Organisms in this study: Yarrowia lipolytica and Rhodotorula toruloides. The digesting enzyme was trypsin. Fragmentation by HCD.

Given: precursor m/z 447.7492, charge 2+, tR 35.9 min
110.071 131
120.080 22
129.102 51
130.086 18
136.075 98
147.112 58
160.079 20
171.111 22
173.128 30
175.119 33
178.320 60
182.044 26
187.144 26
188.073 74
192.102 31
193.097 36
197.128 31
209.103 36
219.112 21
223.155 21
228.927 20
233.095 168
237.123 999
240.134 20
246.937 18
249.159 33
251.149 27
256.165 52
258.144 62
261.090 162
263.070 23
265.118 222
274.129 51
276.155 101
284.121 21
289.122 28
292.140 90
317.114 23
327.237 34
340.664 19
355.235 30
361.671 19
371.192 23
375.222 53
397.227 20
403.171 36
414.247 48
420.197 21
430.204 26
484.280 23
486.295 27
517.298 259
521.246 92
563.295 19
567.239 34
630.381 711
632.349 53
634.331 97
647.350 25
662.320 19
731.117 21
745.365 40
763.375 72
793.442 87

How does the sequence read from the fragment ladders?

The 2+ precursor ion, m/z 447.7492, has neutral mass 893.484 Da.

Beginning at water plus a proton (19.018), read the y ions from the C-terminus:
y1 147.112: +128.094 = K
y2 276.155: +129.043 = E
y3 375.222: +99.067 = V
y5 517.298: +142.076 = a mass that would fit A + A
y6 630.381: +113.083 = L/I
y7 793.442: +163.061 = Y
The whole peptide (MH+) lies 101.05 above the last y ion, matching T

So far the sequence reads TYL[gap 142.076]VEK, with masses in place of the unread parts. Any L could be I.

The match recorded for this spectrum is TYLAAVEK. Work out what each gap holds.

142.076 = AA (calculated 142.074)
Peptide mass: 893.486 Da (calculated).

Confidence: almost certain
Peak labels: 237.12: a2+ | 630.38: y6+ | 517.30: y5+ | 265.12: b2+ | 276.16: y2+ | 136.08: immonium Y | 793.44: y7+ | 258.14: y2-H2O+ | 147.11: y1+ | 375.22: y3+ | 256.17: internal LAA | 129.10: y1-H2O+ | 355.24: internal LAAV | 371.19: internal AAVE | 171.11: internal AV | 397.23: y7++ | 130.09: y1-NH3+